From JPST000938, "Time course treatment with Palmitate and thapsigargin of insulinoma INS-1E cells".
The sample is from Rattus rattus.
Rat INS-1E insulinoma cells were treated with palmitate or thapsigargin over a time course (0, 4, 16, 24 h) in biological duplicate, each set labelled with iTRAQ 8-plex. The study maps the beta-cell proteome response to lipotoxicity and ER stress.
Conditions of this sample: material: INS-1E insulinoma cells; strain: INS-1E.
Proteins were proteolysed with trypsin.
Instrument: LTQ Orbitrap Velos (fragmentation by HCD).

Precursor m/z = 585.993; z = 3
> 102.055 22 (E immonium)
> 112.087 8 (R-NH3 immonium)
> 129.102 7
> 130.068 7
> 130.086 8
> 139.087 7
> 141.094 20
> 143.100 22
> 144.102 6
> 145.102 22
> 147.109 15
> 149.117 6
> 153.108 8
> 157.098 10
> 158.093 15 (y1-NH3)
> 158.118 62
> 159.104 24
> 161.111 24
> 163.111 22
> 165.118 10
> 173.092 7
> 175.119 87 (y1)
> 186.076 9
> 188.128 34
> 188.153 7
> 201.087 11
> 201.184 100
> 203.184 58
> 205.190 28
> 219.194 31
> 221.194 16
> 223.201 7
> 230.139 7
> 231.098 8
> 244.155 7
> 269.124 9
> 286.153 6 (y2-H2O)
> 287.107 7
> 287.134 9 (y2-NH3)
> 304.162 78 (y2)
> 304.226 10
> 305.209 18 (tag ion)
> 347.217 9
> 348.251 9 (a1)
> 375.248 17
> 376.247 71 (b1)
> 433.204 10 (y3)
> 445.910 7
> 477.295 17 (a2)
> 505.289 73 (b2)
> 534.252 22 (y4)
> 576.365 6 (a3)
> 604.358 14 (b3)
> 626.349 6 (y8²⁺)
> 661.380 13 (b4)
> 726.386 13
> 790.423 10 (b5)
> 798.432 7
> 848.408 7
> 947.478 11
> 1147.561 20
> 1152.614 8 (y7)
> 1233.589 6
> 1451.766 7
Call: (itraq8)-AEVGEK(itraq8)TEER, probability 99%
PTMs: an iTRAQ 8-plex tag on the N-terminus and an iTRAQ 8-plex tag on K6; Molecular formula: C60[13C]14H126N20[15N]2O26; Calculated monoisotopic mass: 1754.9624 Da; Backbone bonds with an ion: 9 of 9; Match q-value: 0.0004; Neutral mass: 1754.957 Da